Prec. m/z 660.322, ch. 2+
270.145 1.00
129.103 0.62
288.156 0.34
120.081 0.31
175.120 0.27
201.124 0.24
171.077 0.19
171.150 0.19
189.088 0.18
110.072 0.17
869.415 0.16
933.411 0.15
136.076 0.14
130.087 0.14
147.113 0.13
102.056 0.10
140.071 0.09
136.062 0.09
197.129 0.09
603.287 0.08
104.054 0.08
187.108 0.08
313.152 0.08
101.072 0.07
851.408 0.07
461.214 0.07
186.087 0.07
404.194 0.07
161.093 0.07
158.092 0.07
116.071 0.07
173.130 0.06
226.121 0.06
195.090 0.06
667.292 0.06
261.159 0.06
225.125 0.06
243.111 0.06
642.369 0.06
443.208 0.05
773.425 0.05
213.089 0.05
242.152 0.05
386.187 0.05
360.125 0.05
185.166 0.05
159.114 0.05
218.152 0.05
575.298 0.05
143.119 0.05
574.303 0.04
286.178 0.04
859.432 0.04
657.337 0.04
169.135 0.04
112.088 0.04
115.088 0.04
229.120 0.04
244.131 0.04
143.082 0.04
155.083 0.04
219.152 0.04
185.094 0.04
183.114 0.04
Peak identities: 104.054 M immonium, 110.072 H immonium, 120.081 F immonium, 161.093 a2, 169.135 int. VP-CO, 171.077 b2-H2O, 173.130 int. TV-CO, 183.114 int. TV-H2O, 185.094 int. PD-CO, 189.088 b2, 195.090 int. GH, 197.129 int. VP, 201.124 int. TV, 213.089 int. PD, 270.145 b3-H2O, 288.156 b3, 360.125 int. PDM(ox), 386.187 y3-H2O, 404.194 y3, 443.208 y4-H2O, 461.214 y4, 574.303 y5, 657.337 y6-CH4SO, 667.292 int. PDM(ox)IGH, 859.432 b8, 869.415 y8-CH4SO, 933.411 y8
Potential peptides:
- STVVPDM(ox)IGHTF, very strong
Formula: C58H90N14O19S; Backbone bonds with an ion: 6 of 11; Protein's organism: Nitrospira moscoviensis; Observed mass: 1318.629 Da

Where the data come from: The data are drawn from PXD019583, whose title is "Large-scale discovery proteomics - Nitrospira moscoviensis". The sample was prepared from Nitrospira moscoviensis. Recorded for this sample: strain: M-1; genome: NZ_CP011801.1; material: cells; medium: NOB mineral salts medium with nitrite; setting: membrane bioreactor, steady state; extract: membrane protein fraction (DDM solubilised). Proteolysis: trypsin. Analysis was carried out on Q Exactive.